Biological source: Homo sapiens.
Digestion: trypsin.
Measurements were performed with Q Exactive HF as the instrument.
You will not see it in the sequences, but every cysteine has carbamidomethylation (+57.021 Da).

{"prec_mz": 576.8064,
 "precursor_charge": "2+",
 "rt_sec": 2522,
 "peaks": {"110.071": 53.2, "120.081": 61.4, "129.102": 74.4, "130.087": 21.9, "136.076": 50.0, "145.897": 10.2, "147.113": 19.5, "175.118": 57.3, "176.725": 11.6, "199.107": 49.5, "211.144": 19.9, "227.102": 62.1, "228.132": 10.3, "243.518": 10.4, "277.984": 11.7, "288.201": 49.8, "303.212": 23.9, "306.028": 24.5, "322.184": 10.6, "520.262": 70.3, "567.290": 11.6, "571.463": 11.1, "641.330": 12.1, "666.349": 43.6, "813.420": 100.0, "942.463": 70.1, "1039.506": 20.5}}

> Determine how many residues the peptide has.
The peptide is 9 residues long.

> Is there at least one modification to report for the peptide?
None to report.

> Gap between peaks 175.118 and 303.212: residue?
The spacing comes out at 128.094. That corresponds to lysine (K), residue mass 128.095.

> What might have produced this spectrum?
LPEFSFEKR
Assignment confidence: confident, 99%
Not ruled out: -

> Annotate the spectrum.
120.081 imm. F, 175.118 y1, 199.107 internal PE-CO, 211.144 b2, 227.102 internal PE, 303.212 y2, 520.262 y8++, 666.349 y5, 813.420 y6, 942.463 y7, 1039.506 y8

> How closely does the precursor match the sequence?
The m/z calculates to 576.8060, so the error is +0.6 ppm.

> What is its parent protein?
Endoplasmic reticulum junction formation protein lunapark (LNPK, Q9C0E8), residues 317 to 325.

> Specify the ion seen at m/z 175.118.
Ion: y1. m/z: 175.118. Corresponds to the last residue (R), charge 1+.